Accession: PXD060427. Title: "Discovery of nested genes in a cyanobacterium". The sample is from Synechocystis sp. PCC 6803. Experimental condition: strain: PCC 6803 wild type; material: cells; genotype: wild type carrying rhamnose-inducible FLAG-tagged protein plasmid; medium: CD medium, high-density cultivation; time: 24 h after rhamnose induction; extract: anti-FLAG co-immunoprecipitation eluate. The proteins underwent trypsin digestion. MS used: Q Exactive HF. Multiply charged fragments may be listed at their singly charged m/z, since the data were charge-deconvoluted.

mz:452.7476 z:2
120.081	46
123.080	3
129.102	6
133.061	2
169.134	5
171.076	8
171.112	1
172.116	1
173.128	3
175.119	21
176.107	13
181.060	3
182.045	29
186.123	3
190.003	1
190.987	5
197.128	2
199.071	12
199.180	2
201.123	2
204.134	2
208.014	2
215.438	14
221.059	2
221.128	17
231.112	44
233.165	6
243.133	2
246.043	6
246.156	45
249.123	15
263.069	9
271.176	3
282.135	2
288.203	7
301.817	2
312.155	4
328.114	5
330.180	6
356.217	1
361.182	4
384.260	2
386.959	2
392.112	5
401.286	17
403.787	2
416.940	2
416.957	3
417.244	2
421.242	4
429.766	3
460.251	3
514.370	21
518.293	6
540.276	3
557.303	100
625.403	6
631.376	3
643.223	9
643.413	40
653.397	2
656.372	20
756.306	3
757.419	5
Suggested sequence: FTVPVDAR (99%)
Modifications: none
Molecular formula: C41H65N11O12
Monoisotopic mass: 903.4814 Da
Precursor mass error: -0.8 ppm
Cleavages seen: 7 of 7
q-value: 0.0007
Precursor neutral mass: 903.481 Da
Annotated peaks:
120.081	46 immonium F
123.080	3 ?
129.102	6 ?
133.061	2 ?
169.134	5 int VP-CO
171.076	8 ?
171.112	1 ?
172.116	1 ?
173.128	3 int TV-CO
175.119	21 y1+
176.107	13 ?
181.060	3 ?
182.045	29 ?
186.123	3 ?
190.003	1 ?
190.987	5 ?
197.128	2 int VP
199.071	12 ?
199.180	2 ?
201.123	2 int TV
204.134	2 ?
208.014	2 ?
215.438	14 ?
221.059	2 ?
221.128	17 a2+
231.112	44 b2-H2O+
233.165	6 ?
243.133	2 ?
246.043	6 ?
246.156	45 y2+
249.123	15 b2+
263.069	9 ?
271.176	3 ?
282.135	2 ?
288.203	7 ?
301.817	2 ?
312.155	4 int PVD
328.114	5 ?
330.180	6 b3-H2O+
356.217	1 ?
361.182	4 y3+
384.260	2 ?
386.959	2 ?
392.112	5 ?
401.286	17 ?
403.787	2 ?
416.940	2 ?
416.957	3 ?
417.244	2 ?
421.242	4 ?
429.766	3 ?
460.251	3 y4+
514.370	21 ?
518.293	6 ?
540.276	3 y5-NH3+
557.303	100 y5+
625.403	6 ?
631.376	3 ?
643.223	9 ?
643.413	40 ?
653.397	2 ?
656.372	20 y6+
756.306	3 ?
757.419	5 y7+